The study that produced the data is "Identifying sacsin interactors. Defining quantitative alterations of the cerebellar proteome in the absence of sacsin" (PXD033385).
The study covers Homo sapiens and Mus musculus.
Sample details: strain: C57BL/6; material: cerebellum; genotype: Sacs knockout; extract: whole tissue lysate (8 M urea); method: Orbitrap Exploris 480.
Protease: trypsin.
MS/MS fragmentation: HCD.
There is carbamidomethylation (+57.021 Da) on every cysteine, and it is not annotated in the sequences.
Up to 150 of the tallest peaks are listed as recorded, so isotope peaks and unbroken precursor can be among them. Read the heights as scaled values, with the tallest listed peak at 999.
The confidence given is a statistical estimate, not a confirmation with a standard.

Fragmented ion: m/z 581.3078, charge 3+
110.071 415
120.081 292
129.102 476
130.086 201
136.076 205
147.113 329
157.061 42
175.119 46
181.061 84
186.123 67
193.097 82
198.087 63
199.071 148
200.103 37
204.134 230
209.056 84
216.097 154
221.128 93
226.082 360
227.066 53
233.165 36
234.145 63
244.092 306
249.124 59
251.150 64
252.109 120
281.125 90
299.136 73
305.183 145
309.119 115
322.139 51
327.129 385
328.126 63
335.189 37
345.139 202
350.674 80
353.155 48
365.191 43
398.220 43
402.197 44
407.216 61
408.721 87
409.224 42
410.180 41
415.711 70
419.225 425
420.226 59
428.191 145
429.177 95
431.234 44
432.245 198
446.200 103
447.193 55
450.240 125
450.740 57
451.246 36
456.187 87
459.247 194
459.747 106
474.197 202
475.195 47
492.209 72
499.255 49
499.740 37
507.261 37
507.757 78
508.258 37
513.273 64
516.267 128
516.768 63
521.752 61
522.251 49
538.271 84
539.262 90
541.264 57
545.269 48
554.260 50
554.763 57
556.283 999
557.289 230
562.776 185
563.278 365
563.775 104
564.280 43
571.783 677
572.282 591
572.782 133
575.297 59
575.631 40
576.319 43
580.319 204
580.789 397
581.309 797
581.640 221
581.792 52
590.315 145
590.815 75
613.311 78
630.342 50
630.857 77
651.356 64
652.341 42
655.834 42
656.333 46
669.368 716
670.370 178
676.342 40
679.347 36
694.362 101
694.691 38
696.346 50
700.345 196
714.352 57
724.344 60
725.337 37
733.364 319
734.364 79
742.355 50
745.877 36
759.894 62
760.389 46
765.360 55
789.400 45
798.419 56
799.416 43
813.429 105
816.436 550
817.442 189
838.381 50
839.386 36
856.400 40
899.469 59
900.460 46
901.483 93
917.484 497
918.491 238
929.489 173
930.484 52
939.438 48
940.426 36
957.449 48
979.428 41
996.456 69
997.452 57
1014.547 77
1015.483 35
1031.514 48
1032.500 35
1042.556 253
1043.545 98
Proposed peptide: LRNEYGPVLHMPTSK, almost certain
Chemical formula: C77H124N22O22S | Precursor error: +2.0 ppm | Explained intensity: 28% | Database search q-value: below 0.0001 | Observed mass: 1740.902 Da | Residues the ladder does not order: L1-E4
Peak annotations:
147.113 y1
234.145 y2
335.189 y3
432.245 y4
563.278 y5
700.345 y6
350.674 y6++
813.429 y7
407.216 y7++
513.273 b4
676.342 b5
733.364 b6
415.711 b7++
929.489 b8
1042.556 b9
590.315 b10++
655.834 b11++
129.102 y1-H2O
130.086 y1-NH3
545.269 y5-H2O
398.220 y7-H2O++
745.877 b13-H2O++
789.400 b14-H2O++
901.483 a8
575.297 prec-H2O+++
581.309 prec+++
110.071 imm H
136.076 imm Y
564.280 y5 iso1
575.631 prec-H2O+++ iso1
581.640 prec+++ iso1
590.815 b10++ iso1
656.333 b11++ iso1
734.364 b6 iso1
930.484 b8 iso1